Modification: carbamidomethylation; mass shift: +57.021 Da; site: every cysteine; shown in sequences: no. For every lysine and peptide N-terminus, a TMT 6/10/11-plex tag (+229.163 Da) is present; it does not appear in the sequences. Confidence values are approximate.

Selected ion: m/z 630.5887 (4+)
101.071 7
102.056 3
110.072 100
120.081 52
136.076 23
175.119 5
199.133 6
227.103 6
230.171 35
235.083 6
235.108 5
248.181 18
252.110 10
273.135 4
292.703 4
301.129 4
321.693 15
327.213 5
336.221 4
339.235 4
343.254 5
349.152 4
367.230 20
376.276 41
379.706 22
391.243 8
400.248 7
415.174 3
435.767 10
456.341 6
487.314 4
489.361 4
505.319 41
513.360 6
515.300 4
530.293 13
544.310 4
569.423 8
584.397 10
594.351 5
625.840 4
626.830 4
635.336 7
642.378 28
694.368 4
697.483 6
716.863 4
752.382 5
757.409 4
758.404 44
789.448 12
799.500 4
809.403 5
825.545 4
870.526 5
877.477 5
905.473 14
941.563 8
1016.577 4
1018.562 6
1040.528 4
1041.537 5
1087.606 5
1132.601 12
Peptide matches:
  HYLDFINHYANLFHEK (0.99)
Precursor error: +3.7 ppm | Bonds covered: 14 of 15 | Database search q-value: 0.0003 | Residues whose order the peaks leave open: L3-D4
Annotated peaks: 102.056 (immonium E) | 110.072 (immonium H) | 120.081 (immonium F) | 136.076 (immonium Y) | 230.171 (cleaved tag) | 235.108 (int YA) | 252.110 (int NH) | 273.135 (int HY-CO) | 301.129 (int HY) | 321.693 (y3^2) | 339.235 (a1) | 349.152 (int YAN) | 367.230 (b1) | 376.276 (y1) | 379.706 (b4^2) | 415.174 (int NHY) | 505.319 (y2) | 530.293 (b2) | 544.310 (y7^2) | 625.840 (y8^2) | 635.336 (b8^2) | 642.378 (y3) | 694.368 (y9^2) | 716.863 (b9^2) | 752.382 (b10^2) | 758.404 (b4) | 789.448 (y4) | 809.403 (b11^2) | 877.477 (a5) | 905.473 (b5) | 1016.577 (y6) | 1018.562 (b6) | 1087.606 (y7) | 1132.601 (b7)

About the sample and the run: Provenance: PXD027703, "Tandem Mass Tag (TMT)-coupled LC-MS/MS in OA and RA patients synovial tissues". The analysed material came from Homo sapiens. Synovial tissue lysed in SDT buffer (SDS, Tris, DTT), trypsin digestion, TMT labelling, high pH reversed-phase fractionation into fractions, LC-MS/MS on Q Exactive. Sample details: run type: fraction series; material: synovial tissue; mixed groups: rheumatoid arthritis pools and osteoarthritis pools; extract: high pH reversed-phase peptide fraction. Protein cleavage by trypsin. Instrument used: Q Exactive. Fragmentation used: HCD.